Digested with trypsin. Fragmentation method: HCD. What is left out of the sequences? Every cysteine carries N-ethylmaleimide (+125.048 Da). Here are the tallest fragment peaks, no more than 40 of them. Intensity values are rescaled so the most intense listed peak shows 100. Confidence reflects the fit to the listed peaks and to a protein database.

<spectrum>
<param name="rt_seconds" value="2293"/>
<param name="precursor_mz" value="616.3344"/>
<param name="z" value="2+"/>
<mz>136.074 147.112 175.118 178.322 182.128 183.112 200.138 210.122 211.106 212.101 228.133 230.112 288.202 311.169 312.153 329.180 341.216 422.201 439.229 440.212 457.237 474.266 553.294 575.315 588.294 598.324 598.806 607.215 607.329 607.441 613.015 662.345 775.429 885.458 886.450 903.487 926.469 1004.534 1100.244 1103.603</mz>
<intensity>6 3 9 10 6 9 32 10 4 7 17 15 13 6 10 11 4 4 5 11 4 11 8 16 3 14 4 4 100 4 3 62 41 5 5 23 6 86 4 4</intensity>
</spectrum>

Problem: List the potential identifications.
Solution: QVTQLSTGEIR
Est. probability: 99%

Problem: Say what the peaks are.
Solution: 607.33: precursor-18^2, 1004.53: y9, 662.35: y6, 775.43: y7, 200.14: a2, 903.49: y8, 228.13: b2, 575.32: y5, 230.11: internal TQ, 288.20: y2, 329.18: b3, 440.21: b4-17, 474.27: y4, 210.12: b2-18, 312.15: b3-17, 175.12: y1, 553.29: b5-17, 212.10: internal TQ-18, 311.17: b3-18, 439.23: b4-18, 211.11: b2-17, 1103.60: y10, 457.24: b4

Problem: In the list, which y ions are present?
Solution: y1, y2, y4, y5, y6, y7, y8, y9 and y10.

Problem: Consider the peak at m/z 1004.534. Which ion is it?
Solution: m/z 1004.534 is labelled y9, which refers to the last 9 residues (TQLSTGEIR), charge 1+.

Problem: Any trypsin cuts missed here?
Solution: The peptide contains none.

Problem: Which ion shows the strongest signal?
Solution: The annotation at m/z 607.329 is precursor-18^2, which stands for the whole peptide after loss of water.